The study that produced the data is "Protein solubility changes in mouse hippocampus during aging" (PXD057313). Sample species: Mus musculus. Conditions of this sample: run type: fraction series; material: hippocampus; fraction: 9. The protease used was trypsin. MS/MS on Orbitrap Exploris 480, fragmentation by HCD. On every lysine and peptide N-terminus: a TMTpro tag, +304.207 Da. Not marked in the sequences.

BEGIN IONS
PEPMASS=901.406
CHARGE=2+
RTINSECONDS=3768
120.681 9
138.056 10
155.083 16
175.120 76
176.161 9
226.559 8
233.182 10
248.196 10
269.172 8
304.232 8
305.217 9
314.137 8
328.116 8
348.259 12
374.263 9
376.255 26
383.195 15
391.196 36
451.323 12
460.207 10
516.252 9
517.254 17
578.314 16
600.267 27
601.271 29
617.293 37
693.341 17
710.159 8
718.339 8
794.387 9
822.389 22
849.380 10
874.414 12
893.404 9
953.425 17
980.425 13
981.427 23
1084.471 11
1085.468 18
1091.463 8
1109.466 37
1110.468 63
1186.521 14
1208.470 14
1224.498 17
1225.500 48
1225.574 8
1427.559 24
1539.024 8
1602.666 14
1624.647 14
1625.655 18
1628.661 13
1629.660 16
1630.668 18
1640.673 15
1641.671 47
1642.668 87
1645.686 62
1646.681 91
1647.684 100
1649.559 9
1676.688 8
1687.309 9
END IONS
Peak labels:
175.120: y1+
391.196: y3+
617.293: y5+
718.339: y6+
849.380: y7+
980.425: y8+
1109.466: y9+
1224.498: y10+
376.255: b1+
578.314: b3+
693.341: b4+
822.389: b5+
953.425: b6+
1084.471: b7+
600.267: y5-NH3+
1091.463: y9-H2O+
348.259: a1+
794.387: a5+
314.137: int(PES)
305.217: whole tag
Match: ASDDEMMTPESER
ID confidence: 99%
Close rivals: -
Modified residues: only the fixed ones; Calculated monoisotopic mass: 1800.7831 Da; Explained intensity: 30%; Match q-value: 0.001; Protein match: Zinc finger and BTB domain-containing protein 18 (Zbtb18, Q9WUK6); Position in protein: 332-344; Organism: Mus musculus; Order not shown by the fragments: S2-D3, P9-E10, S11-E12